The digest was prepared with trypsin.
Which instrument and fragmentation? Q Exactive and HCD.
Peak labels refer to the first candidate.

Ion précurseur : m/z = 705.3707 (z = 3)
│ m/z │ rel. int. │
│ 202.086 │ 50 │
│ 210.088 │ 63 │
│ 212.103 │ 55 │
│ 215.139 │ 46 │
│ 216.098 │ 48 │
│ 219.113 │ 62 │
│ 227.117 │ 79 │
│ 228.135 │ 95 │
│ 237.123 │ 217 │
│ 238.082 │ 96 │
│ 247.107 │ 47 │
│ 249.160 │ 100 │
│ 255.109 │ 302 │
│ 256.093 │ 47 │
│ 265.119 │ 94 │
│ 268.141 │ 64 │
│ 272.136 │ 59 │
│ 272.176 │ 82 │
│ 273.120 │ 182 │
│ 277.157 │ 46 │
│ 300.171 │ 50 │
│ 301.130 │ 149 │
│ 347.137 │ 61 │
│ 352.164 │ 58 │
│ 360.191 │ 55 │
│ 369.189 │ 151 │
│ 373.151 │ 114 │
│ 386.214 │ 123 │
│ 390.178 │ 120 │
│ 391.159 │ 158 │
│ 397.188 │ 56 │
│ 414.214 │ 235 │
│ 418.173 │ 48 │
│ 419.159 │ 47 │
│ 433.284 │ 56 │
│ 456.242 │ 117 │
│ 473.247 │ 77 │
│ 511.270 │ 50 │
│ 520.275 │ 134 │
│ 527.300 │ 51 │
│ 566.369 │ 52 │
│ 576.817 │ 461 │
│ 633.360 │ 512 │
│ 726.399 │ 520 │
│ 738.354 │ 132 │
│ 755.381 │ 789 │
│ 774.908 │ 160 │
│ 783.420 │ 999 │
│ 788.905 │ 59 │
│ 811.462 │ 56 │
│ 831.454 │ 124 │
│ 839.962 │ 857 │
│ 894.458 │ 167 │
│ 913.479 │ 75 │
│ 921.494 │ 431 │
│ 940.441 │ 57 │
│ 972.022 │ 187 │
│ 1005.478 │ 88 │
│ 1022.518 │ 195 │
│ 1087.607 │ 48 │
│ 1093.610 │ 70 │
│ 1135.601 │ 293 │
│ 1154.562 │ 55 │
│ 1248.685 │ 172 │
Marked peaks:
249.16 → a2
277.16 → b2
473.25 → b4-NH3
738.35 → b6
1135.60 → b9
1248.69 → y10
Proposed peptide: LYGREPQLRDSLLQEFK, carrying a sodium ion in place of a proton (+21.982 Da) at an undetermined site
Probability correct: 25%
Also possible: anything else (75%)
Measured neutral mass: 2113.090 Da